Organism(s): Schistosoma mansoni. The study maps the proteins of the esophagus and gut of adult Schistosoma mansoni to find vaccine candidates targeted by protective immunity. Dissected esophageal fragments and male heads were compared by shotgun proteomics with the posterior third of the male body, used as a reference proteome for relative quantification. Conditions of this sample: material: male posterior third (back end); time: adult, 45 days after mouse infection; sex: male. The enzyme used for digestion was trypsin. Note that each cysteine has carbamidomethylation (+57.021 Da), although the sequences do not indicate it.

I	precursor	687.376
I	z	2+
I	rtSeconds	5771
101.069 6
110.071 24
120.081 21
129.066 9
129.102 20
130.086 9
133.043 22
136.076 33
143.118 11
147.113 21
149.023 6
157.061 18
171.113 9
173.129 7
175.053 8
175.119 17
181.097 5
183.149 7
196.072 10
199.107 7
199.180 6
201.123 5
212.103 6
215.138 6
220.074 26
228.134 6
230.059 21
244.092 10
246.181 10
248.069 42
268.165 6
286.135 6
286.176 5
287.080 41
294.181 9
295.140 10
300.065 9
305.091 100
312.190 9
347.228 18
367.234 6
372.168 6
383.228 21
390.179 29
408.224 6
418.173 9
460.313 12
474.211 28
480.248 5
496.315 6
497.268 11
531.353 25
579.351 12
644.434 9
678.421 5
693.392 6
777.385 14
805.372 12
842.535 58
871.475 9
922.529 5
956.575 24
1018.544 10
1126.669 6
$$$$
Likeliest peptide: CSGINPTIALTVK, very strong, 99%
PTMs: only the fixed ones
Formula: C59H104N16O19S
Calculated monoisotopic mass: 1372.7384 Da
Intensity explained: 64%
Precursor neutral mass: 1372.737 Da
What each peak is:
m/z 129.102: y1-H2O
m/z 130.086: y1-NH3
m/z 133.043: a1
m/z 143.118: int GI-CO
m/z 147.113: y1
m/z 171.113: int GI
m/z 173.129: int TV-CO
m/z 181.097: int PT-H2O
m/z 199.107: int PT
m/z 201.123: int TV
m/z 212.103: int NP
m/z 215.138: int TI
m/z 220.074: a2
m/z 228.134: int IN
m/z 230.059: b2-H2O
m/z 246.181: y2
m/z 248.069: b2
m/z 268.165: int TIA-H2O
m/z 286.176: int TIA
m/z 287.080: b3-H2O
m/z 294.181: int PTI-H2O
m/z 305.091: b3
m/z 312.190: int PTI
m/z 347.228: y3
m/z 383.228: int PTIA
m/z 390.179: a4
m/z 418.173: b4
m/z 460.313: y4
m/z 496.315: int PTIAL
m/z 531.353: y5
m/z 644.434: y6
m/z 842.535: y8
m/z 956.575: y9